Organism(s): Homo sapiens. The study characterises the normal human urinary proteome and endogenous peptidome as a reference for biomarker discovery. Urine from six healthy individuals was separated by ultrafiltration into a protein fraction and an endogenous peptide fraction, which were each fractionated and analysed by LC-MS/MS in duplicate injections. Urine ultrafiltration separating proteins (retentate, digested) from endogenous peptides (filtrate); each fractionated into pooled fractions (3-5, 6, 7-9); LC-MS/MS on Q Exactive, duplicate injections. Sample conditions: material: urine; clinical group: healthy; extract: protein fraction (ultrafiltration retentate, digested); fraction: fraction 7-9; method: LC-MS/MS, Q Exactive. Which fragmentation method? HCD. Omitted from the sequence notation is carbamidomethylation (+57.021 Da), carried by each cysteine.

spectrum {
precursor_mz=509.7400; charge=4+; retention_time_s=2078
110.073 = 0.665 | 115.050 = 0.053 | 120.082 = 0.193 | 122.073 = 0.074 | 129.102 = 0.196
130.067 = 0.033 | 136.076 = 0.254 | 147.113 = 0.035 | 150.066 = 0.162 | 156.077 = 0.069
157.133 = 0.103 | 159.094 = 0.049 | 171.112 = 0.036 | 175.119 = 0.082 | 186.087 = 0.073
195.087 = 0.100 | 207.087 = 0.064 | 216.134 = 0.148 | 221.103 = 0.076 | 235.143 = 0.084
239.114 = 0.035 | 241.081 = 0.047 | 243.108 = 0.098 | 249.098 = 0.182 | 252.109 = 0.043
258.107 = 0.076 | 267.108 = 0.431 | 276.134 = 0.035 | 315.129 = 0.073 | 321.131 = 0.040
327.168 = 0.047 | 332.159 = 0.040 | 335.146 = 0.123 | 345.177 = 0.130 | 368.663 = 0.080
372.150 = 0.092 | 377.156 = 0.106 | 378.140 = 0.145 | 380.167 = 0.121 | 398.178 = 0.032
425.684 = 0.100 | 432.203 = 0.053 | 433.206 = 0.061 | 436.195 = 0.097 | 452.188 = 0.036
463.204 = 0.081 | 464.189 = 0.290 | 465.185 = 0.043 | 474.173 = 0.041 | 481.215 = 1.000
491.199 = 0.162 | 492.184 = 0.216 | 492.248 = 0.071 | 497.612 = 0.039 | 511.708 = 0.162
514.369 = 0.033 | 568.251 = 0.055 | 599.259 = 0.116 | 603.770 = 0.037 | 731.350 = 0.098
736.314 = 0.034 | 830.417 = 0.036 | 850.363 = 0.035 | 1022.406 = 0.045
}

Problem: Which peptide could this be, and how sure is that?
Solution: FFHLN[+0.9840]AVALGDGGHYTCR - 0.99

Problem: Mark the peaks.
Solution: 175.119 = y1; 335.146 = y2; 436.195 = y3; 599.259 = y4; 736.314 = y5; 368.663 = y5(2+); 850.363 = y7; 425.684 = y7(2+); 1022.406 = y9; 511.708 = y9(2+); 568.251 = y10(2+); 603.770 = y11(2+); 432.203 = b3; 731.350 = b6; 830.417 = b7; 252.109 = internal-GGH; 110.073 = imm. H; 120.082 = imm. F; 136.076 = imm. Y

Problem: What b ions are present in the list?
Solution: b3, b6 and b7.

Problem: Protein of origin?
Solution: Alpha-1B-glycoprotein (A1BG, P04217), residues 263 to 280.

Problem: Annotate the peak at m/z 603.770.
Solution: m/z 603.770 is y11(2+): the last 11 residues (ALGDGGHYTCR), charge 2+.